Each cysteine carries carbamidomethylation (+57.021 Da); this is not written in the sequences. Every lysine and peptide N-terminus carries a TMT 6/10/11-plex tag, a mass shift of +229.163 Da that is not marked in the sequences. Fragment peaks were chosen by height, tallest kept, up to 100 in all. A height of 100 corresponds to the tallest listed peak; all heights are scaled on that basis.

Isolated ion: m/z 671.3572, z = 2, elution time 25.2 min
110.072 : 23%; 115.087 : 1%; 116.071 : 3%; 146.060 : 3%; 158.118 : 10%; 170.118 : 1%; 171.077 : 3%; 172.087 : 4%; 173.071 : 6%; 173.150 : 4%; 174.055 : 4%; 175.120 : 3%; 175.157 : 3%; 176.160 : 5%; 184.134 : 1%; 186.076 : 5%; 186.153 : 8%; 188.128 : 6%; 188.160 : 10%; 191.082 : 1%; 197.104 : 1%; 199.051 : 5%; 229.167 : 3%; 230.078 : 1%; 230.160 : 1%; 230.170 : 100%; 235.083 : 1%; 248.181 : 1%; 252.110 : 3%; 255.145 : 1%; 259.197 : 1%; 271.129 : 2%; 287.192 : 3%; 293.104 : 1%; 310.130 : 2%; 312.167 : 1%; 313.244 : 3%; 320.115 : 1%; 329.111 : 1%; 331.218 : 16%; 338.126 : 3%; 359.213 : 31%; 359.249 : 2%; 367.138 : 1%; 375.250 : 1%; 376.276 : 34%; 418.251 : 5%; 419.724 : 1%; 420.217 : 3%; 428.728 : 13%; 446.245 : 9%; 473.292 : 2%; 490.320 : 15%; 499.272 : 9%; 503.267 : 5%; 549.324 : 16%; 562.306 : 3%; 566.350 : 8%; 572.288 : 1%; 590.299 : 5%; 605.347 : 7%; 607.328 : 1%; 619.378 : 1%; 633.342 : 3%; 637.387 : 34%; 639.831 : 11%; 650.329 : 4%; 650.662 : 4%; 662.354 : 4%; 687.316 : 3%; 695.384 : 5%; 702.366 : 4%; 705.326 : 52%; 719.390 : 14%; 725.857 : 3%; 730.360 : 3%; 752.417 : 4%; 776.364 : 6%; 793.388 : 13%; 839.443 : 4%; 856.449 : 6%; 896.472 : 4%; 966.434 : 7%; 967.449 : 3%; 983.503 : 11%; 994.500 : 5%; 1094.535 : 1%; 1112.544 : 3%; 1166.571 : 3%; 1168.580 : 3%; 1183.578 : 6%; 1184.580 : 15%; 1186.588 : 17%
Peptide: ESGSDAW[Trp->Kynurenin]K (probable)
Modified residues: oxidation to kynurenine on W7
Chemical formula: C52[13C]8H94N12[15N]2O20
Error: +1.5 ppm
Intensity explained: 53%
Order not shown by the fragments: none
Explained peaks:
230.170	cleaved tag
705.326	b5
376.276	y1
637.387	y3
359.213	b1
549.324	y2-NH3
331.218	a1
983.503	y7
446.245	b2
566.350	y2
966.434	b7
776.364	b6
418.251	a2
503.267	b3
590.299	b4
896.472	y6
839.443	y5
752.417	y4
662.354	precursor-H2O++
687.316	b5-H2O
562.306	a4
359.249	y1-NH3
619.378	y3-H2O
572.288	b4-H2O

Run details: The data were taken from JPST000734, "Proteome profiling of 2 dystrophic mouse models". Taxonomy: Mus musculus. Sample details: strain: C57BL/6 background; material: tibialis anterior muscle; health: mixed: healthy and Duchenne muscular dystrophy models; time: 80 weeks of age; multiplexed genotypes: wild type, mdx, mdx52 (3 mice each); fraction: IEF fraction 35. The proteins were cleaved with trypsin. Instrument and fragmentation method: Q Exactive, HCD.